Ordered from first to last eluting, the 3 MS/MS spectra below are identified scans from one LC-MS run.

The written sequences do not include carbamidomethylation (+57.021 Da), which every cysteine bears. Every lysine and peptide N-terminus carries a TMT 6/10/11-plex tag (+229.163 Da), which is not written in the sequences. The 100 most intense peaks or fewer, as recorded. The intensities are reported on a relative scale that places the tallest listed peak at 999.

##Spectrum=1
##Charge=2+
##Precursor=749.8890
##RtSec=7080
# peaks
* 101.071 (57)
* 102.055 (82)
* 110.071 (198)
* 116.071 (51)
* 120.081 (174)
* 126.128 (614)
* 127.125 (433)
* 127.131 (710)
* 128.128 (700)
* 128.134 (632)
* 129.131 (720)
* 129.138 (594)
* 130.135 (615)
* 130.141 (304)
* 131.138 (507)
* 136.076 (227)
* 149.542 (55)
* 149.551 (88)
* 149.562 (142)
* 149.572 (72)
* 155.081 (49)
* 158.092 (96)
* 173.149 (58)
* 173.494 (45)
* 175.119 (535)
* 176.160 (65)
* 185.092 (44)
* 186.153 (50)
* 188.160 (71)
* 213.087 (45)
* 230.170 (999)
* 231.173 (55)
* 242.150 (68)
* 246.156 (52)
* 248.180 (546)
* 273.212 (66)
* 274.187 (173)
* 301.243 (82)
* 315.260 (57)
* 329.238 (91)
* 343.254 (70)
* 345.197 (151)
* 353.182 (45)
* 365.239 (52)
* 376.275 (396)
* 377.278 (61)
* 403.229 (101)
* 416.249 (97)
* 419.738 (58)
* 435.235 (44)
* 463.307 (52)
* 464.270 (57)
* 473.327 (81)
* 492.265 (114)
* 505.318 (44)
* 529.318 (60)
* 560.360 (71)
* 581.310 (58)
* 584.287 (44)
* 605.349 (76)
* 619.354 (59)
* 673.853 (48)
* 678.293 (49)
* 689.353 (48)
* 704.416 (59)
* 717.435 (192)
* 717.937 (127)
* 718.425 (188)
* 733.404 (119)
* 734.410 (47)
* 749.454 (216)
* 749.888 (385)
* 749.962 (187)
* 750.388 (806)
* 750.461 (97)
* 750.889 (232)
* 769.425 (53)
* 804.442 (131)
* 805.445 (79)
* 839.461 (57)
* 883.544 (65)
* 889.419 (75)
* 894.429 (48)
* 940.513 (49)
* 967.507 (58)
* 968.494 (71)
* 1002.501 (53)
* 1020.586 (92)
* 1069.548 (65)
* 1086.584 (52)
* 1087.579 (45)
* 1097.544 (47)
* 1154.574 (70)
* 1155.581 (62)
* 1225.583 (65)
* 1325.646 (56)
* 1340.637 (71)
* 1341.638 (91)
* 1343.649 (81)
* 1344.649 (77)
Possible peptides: {"DFIQAYEEVR": "very strong, 99%"}
Fragment ions:
m/z 101.071: Imm-Q
m/z 102.055: Imm-E
m/z 120.081: Imm-F
m/z 126.128: reporter ion
m/z 127.125: reporter ion
m/z 127.131: reporter ion
m/z 128.128: reporter ion
m/z 128.134: reporter ion
m/z 129.131: reporter ion
m/z 129.138: reporter ion
m/z 130.135: reporter ion
m/z 130.141: reporter ion
m/z 131.138: reporter ion
m/z 136.076: Imm-Y
m/z 158.092: y1-NH3
m/z 175.119: y1
m/z 230.170: whole tag
m/z 231.173: whole tag M+1
m/z 274.187: y2
m/z 345.197: b1
m/z 403.229: y3
m/z 464.270: a2
m/z 492.265: b2
m/z 605.349: b3
m/z 733.404: b4
m/z 734.410: b4 M+1
m/z 749.888: precursor(2+)
m/z 804.442: b5
m/z 805.445: b5 M+1
m/z 894.429: y7
m/z 967.507: b6
m/z 1154.574: y9
m/z 1155.581: y9 M+1
m/z 1225.583: b8

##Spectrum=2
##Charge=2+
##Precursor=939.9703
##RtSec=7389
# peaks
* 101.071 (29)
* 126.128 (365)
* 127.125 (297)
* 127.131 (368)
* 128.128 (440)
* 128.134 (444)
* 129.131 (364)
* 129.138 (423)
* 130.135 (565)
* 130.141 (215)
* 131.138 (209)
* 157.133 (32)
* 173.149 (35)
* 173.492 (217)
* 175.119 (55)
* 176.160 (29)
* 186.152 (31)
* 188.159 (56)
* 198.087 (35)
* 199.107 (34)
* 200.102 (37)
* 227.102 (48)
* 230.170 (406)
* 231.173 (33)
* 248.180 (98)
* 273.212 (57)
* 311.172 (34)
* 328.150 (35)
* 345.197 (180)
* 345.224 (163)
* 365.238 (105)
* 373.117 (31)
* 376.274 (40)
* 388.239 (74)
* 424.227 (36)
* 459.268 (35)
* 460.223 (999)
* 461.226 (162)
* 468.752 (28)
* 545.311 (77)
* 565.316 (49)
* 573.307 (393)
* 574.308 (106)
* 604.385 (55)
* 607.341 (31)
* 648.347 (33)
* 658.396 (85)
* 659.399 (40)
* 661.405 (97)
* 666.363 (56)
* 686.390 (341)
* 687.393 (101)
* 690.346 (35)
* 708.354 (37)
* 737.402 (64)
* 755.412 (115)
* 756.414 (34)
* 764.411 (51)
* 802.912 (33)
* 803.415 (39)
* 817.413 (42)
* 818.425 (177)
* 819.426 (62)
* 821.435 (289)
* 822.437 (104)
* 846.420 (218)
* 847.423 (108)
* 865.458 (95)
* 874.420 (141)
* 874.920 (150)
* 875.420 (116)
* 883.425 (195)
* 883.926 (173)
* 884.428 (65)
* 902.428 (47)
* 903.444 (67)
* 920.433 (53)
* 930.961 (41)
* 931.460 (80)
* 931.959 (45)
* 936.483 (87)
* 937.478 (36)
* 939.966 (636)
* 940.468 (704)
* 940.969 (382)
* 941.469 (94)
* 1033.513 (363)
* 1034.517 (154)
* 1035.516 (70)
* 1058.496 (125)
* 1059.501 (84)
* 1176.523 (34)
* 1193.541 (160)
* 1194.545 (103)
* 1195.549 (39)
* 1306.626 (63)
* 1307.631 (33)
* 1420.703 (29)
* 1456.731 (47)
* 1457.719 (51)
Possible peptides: {"DDILCPDCGKDI": "very strong, 99%"}
Fragment ions:
m/z 126.128: reporter ion
m/z 127.125: reporter ion
m/z 127.131: reporter ion
m/z 128.128: reporter ion
m/z 128.134: reporter ion
m/z 129.131: reporter ion
m/z 129.138: reporter ion
m/z 130.135: reporter ion
m/z 130.141: reporter ion
m/z 131.138: reporter ion
m/z 230.170: whole tag
m/z 231.173: whole tag M+1
m/z 345.197: b1
m/z 373.117: internal CPD
m/z 460.223: b2
m/z 461.226: b2 M+1
m/z 545.311: a3
m/z 573.307: b3
m/z 574.308: b3 M+1
m/z 604.385: y3
m/z 658.396: a4
m/z 659.399: a4 M+1
m/z 661.405: y4
m/z 686.390: b4
m/z 687.393: b4 M+1
m/z 690.346: internal DCGK
m/z 818.425: a5
m/z 819.426: a5 M+1
m/z 821.435: y5
m/z 822.437: y5 M+1
m/z 846.420: b5
m/z 847.423: b5 M+1
m/z 874.420: b11(2+)
m/z 874.920: b11(2+) M+1
m/z 875.420: b11(2+) M+2
m/z 930.961: precursor-H2O(2+)
m/z 931.460: precursor-NH3(2+)
m/z 931.959: precursor-NH3(2+) M+1
m/z 939.966: precursor(2+)
m/z 940.468: precursor(2+) M+1
m/z 940.969: precursor(2+) M+2
m/z 941.469: precursor(2+) M+3
m/z 1033.513: y7
m/z 1034.517: y7 M+1
m/z 1035.516: y7 M+2
m/z 1058.496: b7
m/z 1059.501: b7 M+1
m/z 1176.523: y8-NH3
m/z 1193.541: y8
m/z 1194.545: y8 M+1
m/z 1195.549: y8 M+2
m/z 1306.626: y9
m/z 1307.631: y9 M+1

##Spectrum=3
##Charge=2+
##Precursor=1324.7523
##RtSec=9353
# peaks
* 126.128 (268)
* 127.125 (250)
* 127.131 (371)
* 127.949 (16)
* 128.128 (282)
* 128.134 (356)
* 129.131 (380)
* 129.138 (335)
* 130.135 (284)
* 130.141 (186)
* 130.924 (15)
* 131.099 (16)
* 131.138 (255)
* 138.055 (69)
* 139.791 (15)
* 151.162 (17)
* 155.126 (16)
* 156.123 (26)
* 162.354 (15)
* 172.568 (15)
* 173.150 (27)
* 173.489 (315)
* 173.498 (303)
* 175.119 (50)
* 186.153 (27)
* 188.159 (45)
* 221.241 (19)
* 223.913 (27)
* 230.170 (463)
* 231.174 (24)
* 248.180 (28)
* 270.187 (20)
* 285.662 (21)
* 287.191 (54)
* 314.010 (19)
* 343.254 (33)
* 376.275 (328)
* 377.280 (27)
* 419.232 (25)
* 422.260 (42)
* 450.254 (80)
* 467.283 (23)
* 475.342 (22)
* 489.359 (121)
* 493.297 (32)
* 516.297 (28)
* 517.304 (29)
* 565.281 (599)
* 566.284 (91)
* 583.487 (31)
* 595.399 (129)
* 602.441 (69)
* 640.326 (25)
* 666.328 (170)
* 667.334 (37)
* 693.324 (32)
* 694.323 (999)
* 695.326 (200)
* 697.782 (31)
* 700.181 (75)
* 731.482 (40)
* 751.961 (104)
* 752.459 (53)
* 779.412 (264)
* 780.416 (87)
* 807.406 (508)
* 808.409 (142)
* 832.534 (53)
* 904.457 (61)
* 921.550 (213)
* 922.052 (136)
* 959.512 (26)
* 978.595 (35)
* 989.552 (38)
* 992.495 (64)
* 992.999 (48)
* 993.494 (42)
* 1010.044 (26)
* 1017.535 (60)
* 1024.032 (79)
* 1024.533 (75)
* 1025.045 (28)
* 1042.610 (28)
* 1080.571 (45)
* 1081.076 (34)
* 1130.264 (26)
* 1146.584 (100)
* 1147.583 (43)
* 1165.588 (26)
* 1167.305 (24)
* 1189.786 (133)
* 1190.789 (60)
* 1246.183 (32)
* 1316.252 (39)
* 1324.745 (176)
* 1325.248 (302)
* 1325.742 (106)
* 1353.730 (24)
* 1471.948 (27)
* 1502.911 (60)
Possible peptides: {"GYDEIPLEPTDKTEILK": "very strong, 99%"}
Fragment ions:
m/z 126.128: reporter ion
m/z 127.125: reporter ion
m/z 127.131: reporter ion
m/z 128.128: reporter ion
m/z 128.134: reporter ion
m/z 129.131: reporter ion
m/z 129.138: reporter ion
m/z 130.135: reporter ion
m/z 130.141: reporter ion
m/z 131.138: reporter ion
m/z 230.170: whole tag
m/z 231.174: whole tag M+1
m/z 287.191: b1
m/z 376.275: y1
m/z 377.280: y1 M+1
m/z 422.260: a2
m/z 450.254: b2
m/z 489.359: y2
m/z 565.281: b3
m/z 566.284: b3 M+1
m/z 602.441: y3
m/z 666.328: a4
m/z 667.334: a4 M+1
m/z 694.323: b4
m/z 695.326: b4 M+1
m/z 731.482: y4
m/z 751.961: y9(2+)
m/z 752.459: y9(2+) M+1
m/z 779.412: a5
m/z 780.416: a5 M+1
m/z 807.406: b5
m/z 808.409: b5 M+1
m/z 832.534: y5
m/z 904.457: b6
m/z 921.550: y12(2+)
m/z 922.052: y12(2+) M+1
m/z 959.512: b13(2+)
m/z 989.552: a7
m/z 1017.535: b7
m/z 1024.032: b14(2+)
m/z 1024.533: b14(2+) M+1
m/z 1042.610: y14(2+)
m/z 1080.571: b15(2+)
m/z 1081.076: b15(2+) M+1
m/z 1146.584: b8
m/z 1147.583: b8 M+1
m/z 1189.786: y6
m/z 1190.789: y6 M+1
m/z 1324.745: precursor(2+)
m/z 1325.248: precursor(2+) M+1
m/z 1325.742: precursor(2+) M+2
m/z 1502.911: y9

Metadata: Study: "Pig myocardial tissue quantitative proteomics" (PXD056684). Species sampled: Sus scrofa domesticus. Conditions of this sample: strain: Large White; material: myocardial tissue. Protease used: trypsin. Note that the data were acquired on Orbitrap Fusion with HCD fragmentation.